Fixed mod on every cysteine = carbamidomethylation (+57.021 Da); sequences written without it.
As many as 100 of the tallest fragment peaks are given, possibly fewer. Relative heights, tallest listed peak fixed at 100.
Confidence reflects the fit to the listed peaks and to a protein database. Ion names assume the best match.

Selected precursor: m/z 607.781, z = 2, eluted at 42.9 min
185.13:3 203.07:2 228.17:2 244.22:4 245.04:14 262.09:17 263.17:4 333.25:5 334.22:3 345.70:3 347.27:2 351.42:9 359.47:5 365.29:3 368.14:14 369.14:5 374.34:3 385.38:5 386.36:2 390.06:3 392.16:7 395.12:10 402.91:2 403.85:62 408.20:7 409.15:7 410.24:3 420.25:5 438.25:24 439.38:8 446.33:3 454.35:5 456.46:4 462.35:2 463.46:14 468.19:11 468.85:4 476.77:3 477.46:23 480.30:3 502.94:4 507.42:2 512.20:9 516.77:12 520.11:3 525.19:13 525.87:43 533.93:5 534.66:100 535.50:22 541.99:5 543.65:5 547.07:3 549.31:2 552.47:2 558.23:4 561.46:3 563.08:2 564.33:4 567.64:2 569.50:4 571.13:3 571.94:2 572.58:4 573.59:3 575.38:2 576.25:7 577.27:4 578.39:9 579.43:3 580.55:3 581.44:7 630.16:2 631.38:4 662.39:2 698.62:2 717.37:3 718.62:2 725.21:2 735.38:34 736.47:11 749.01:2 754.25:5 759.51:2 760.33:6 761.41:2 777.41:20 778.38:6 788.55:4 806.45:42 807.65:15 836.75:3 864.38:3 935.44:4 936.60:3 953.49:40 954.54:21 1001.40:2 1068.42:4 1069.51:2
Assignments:
- y2-17, 245.04
- y2, 262.09
- b3-18, 333.25
- b3, 351.42
- b7^2+, 368.14
- y3-17, 392.16
- b8^2+, 403.85
- y3, 409.15
- b4-18, 420.25
- b4, 438.25
- b4 13C, 439.38
- b9^2+, 477.46
- y4, 480.30
- b10^2+, 534.66
- a6, 578.39
- y6-18, 662.39
- b7-18, 717.37
- b7, 735.38
- b7 13C, 736.47
- y7-17, 760.33
- y7-17 13C, 761.41
- y7, 777.41
- y7 13C, 778.38
- b8, 806.45
- b8 13C, 807.65
- y8, 864.38
- b9-18, 935.44
- b9-18 13C, 936.60
- b9, 953.49
- b9 13C, 954.54
- y9, 1001.40
Proposed peptide: RGHSPAEAFNE (99%)
Calculated mass: 1213.5476 Da | Bonds covered: 7 of 10 | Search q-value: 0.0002 | Protein match: Probable ketol-acid reductoisomerase, mitochondrial (ilv5, P78827) | Observed mass: 1213.547 Da | Order taken from the database: R1-G2, P5-E7

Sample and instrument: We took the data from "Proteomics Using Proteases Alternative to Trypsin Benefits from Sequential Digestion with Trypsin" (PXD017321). Derived from Schizosaccharomyces pombe OY26. Recorded for this sample: strain: oy26; material: whole cell lysate; extract: in-gel digest with GluC. Protein cleavage by Glu-C. For these measurements the instrument was LTQ Orbitrap Elite and fragmentation was done by CID. Low-resolution MS/MS; allow 0.5 m/z on fragment masses.